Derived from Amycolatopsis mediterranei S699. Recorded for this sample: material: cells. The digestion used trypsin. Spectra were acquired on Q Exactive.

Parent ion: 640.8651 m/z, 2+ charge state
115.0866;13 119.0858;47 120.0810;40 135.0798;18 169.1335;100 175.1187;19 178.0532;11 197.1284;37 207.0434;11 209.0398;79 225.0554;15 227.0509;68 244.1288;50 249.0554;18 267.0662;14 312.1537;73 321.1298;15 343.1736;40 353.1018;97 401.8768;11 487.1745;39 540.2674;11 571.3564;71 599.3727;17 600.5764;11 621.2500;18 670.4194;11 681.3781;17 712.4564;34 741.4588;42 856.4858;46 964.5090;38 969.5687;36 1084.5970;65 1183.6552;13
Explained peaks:
  169.1335 a2
  175.1187 y1
  197.1284 b2
  312.1537 b3
  540.2674 b5
  571.3564 y5
  670.4194 y6
  741.4588 y7
  856.4858 y8
  969.5687 y9
  1084.5970 y10
  1183.6552 y11
Candidate: PVDLDAVPSVLR, secure, 99%
Modifications: none
Molecular formula: C57H97N15O18
Theoretical neutral mass: 1279.7136 Da
Intensity explained: 42%
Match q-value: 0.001
Protein match: Magnesium chelatase subunit ChlI (RAM_25115, A0A9R0NZH4)